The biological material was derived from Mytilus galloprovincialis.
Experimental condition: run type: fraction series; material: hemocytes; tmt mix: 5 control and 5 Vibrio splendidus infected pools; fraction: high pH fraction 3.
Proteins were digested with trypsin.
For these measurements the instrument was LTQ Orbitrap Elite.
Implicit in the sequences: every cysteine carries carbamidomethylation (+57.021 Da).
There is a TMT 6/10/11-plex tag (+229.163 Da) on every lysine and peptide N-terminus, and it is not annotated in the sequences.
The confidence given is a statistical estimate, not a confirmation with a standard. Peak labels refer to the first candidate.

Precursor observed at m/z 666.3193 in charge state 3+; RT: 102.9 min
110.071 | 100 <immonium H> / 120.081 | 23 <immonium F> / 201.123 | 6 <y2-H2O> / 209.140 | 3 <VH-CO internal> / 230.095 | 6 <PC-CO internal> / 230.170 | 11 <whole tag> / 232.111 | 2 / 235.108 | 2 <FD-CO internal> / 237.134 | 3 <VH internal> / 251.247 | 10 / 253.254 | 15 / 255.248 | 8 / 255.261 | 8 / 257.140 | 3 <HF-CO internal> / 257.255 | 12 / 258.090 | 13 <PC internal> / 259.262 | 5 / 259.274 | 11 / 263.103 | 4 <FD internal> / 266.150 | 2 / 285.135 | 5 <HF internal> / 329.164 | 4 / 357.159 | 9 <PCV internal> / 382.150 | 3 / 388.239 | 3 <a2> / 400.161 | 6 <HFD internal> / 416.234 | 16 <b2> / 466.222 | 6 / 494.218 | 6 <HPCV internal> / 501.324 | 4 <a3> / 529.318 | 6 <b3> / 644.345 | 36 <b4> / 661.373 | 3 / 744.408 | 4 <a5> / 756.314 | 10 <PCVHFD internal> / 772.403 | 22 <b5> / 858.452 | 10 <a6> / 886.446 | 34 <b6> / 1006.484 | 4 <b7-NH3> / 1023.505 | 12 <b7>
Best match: GEIDQNHPCVHFDLS
Posterior probability: 75%
Precursor neutral mass: 1995.936 Da